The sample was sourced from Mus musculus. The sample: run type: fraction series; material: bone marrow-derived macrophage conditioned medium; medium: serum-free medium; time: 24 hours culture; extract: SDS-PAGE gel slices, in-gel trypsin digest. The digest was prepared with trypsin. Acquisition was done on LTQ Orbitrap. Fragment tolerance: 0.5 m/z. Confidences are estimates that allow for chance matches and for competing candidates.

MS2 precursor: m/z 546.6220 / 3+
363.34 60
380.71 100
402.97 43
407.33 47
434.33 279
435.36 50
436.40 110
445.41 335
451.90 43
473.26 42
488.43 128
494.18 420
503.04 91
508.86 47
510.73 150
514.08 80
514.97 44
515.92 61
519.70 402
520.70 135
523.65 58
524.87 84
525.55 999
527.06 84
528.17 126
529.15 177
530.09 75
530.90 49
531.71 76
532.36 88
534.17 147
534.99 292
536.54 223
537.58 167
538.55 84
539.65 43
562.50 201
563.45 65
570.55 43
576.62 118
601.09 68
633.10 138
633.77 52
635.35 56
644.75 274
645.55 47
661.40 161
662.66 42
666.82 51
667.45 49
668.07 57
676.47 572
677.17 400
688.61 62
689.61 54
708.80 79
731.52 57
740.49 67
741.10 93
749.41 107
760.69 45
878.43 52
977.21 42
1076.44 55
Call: GTKSLM(ox)DEVVKATSR - high
Formula: C67H120N20O25S
Calculated mass: 1636.8454 Da
Precursor mass error: -0.8 ppm
Explained intensity: 35%
Bond coverage: 11 of 14
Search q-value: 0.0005
Source protein: Phosphoglycerate kinase 1 (Pgk1, P09411)
Residues: 351-365
Organism: Mus musculus
Neutral mass: 1636.844 Da
Order not shown by the fragments: G1-T2, T13-R15
Fragment annotation:
363.34 60 y(3)
380.71 100 y(7)^2
402.97 43 ?
407.33 47 ?
434.33 279 y(4)
435.36 50 y(4) 13C
436.40 110 y(8)-H2O^2
445.41 335 y(8)^2
451.90 43 ?
473.26 42 ?
488.43 128 ?
494.18 420 y(13)^3
503.04 91 y(9)^2
508.86 47 ?
510.73 150 ?
514.08 80 ?
514.97 44 ?
515.92 61 ?
519.70 402 ?
520.70 135 ?
523.65 58 ?
524.87 84 ?
525.55 999 ?
527.06 84 ?
528.17 126 ?
529.15 177 ?
530.09 75 ?
530.90 49 ?
531.71 76 ?
532.36 88 ?
534.17 147 ?
534.99 292 ?
536.54 223 ?
537.58 167 ?
538.55 84 ?
539.65 43 ?
562.50 201 y(5)
563.45 65 y(5) 13C
570.55 43 ?
576.62 118 y(10)^2
601.09 68 ?
633.10 138 y(11)^2
633.77 52 ?
635.35 56 ?
644.75 274 ?
645.55 47 ?
661.40 161 y(6)
662.66 42 ?
666.82 51 ?
667.45 49 ?
668.07 57 ?
676.47 572 y(12)^2
677.17 400 ?
688.61 62 ?
689.61 54 ?
708.80 79 ?
731.52 57 ?
740.49 67 y(13)^2
741.10 93 ?
749.41 107 b(7)
760.69 45 y(7)
878.43 52 b(8)
977.21 42 ?
1076.44 55 b(10)